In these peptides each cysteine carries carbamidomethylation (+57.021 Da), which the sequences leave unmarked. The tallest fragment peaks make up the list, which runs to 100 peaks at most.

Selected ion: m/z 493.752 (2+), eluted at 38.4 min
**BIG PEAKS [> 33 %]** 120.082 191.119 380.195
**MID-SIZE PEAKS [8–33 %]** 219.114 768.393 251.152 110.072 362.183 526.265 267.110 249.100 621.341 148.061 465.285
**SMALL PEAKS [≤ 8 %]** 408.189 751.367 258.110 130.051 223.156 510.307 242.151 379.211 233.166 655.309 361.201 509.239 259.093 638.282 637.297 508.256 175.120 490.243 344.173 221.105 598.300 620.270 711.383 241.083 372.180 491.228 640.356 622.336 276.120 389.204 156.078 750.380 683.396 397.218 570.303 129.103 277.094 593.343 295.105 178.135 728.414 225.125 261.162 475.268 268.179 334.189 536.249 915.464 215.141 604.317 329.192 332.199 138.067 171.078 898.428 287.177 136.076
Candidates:
#1 AFLEHLQE | 99%
Bonds covered: 7 of 7 | Source protein: Centrosomal protein of 76 kDa (CEP76, Q8TAP6) | Protein positions: 117-124 | Protein's organism: Homo sapiens | Measured neutral mass: 985.489 Da
Peak assignments: 110.072 is imm(H), 120.082 is imm(F), 130.051 is y1-H2O, 148.061 is y1, 191.119 is a2, 219.114 is b2, 223.156 is internal-HL-CO, 233.166 is internal-FL-CO, 242.151 is internal-LQ, 249.100 is internal-EH-H2O, 251.152 is internal-HL, 258.110 is y2-H2O, 259.093 is y2-NH3, 261.162 is internal-FL, 267.110 is internal-EH, 276.120 is y2, 332.199 is b3, 362.183 is internal-LEH-H2O, 372.180 is y3-NH3, 379.211 is internal-HLQ, 380.195 is internal-LEH, 389.204 is y3, 508.256 is y4-H2O, 509.239 is y4-NH3, 526.265 is y4, 570.303 is a5, 598.300 is b5, 637.297 is y5-H2O, 638.282 is y5-NH3, 655.309 is y5, 683.396 is a6, 711.383 is b6, 750.380 is y6-H2O, 751.367 is y6-NH3, 768.393 is y6, 898.428 is y7-NH3, 915.464 is y7

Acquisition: Sample organism: Homo sapiens. Ion dissociation was performed by HCD.